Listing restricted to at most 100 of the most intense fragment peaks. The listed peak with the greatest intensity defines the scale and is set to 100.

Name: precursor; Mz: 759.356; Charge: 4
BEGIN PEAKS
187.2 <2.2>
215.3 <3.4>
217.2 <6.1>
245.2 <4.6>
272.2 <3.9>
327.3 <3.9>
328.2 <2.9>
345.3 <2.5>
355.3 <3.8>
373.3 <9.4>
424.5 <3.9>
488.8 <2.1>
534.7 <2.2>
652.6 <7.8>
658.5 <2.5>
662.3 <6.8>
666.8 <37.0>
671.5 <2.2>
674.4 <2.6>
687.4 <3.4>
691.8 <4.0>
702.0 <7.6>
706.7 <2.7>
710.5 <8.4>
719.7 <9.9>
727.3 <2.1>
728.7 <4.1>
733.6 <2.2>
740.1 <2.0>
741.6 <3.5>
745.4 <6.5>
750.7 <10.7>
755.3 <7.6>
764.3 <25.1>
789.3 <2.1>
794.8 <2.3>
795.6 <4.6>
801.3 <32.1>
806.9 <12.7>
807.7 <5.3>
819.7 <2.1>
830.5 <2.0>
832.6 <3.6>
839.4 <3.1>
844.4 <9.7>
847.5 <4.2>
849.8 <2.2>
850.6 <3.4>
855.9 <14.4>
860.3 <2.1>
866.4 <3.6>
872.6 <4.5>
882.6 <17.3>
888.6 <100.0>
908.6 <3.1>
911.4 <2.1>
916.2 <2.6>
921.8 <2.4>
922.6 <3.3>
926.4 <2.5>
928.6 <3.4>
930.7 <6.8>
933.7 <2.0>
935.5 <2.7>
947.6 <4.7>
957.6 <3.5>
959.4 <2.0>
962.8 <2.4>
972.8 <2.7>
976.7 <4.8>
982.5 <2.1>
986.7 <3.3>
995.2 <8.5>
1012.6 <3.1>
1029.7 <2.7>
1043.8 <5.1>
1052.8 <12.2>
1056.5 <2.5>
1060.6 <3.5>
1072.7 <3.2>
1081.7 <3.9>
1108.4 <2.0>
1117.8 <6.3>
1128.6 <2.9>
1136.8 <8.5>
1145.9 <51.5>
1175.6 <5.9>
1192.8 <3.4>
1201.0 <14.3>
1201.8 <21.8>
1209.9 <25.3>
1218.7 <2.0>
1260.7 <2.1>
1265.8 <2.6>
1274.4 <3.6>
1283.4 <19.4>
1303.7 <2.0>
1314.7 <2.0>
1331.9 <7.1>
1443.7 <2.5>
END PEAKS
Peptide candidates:
* VDGTPFQGEDEEELRGGLEEHGFKSSGK (prob. 99%)
Modifications: none
Molecular formula: C129H196N36O49
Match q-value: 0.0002
Assignments: 1145.9: y21^2+; 666.8: y13^2+; 801.3: y15^2+; 1209.9: y22^2+; 764.3: y21^3+; 1283.4: y23^2+; 855.9: y23^3+; 1201.0: y22-18^2+ or y22-17^2+; 806.9: y22^3+; 1052.8: y19^2+; 373.3: b4; 995.2: y18^2+; 1136.8: y21-18^2+ or y21-17^2+; 710.5: y7; 1331.9: y24^2+; 930.7: y17^2+; 1175.6: b11; 847.5: y8; 272.2: b3; 1218.7: y11

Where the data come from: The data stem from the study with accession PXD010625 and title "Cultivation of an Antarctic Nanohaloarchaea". Conditions of this sample: run type: fraction series; organism: Candidatus Nanohaloarchaeum antarcticus with Halorubrum lacusprofundi (enrichment co-culture); material: cells (whole cell protein extract); extract: SDS-PAGE gel slice, in-gel trypsin digest; fraction: gel slice 52-95 kDa. Protease: trypsin. The data come from Orbitrap Fusion Lumos. Low-resolution MS/MS; allow 0.5 m/z on fragment masses.